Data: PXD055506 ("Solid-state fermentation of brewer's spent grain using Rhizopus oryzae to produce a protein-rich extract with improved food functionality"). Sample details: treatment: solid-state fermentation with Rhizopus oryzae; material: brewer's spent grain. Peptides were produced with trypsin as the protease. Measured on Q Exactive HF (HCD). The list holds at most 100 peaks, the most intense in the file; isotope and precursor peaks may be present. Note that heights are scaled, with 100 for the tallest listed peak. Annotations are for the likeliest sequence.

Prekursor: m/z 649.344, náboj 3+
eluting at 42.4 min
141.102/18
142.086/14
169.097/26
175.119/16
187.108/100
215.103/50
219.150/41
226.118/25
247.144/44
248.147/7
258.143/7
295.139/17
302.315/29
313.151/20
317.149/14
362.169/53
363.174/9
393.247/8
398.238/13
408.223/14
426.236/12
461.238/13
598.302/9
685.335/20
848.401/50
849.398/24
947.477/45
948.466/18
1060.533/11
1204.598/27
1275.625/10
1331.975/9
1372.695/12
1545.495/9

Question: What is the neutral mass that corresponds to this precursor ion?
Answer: The m/z less the proton mass (1.00728), all multiplied by 3, is 1945.010 Da.

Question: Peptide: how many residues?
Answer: The peptide has 18 residues.

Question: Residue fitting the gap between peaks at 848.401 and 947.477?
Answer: The distance between the peaks is 99.076, which fits the residue mass of valine (V), 99.068.

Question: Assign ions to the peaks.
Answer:
ion	m/z
int. PA-CO	141.102
int. PA	169.097
y1	175.119
a2	187.108
b2	215.103
int. VF-CO	219.150
int. PAG	226.118
int. VF	247.144
int. VF M+1	248.147
int. GSI	258.143
int. PAGS	313.151
b3	362.169
b3 M+1	363.174
int. PAGSI	426.236
b4	461.238
y5	598.302
y6	685.335
y7	848.401
y7 M+1	849.398
y8	947.477
y9	1060.533
y11	1204.598
y12	1275.625
y13	1372.695

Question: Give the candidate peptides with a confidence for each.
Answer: DVFVIPAGSIVYSANTHR
Confidence: 99%
Close rivals: none in contention

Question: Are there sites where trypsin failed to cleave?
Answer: No missed sites.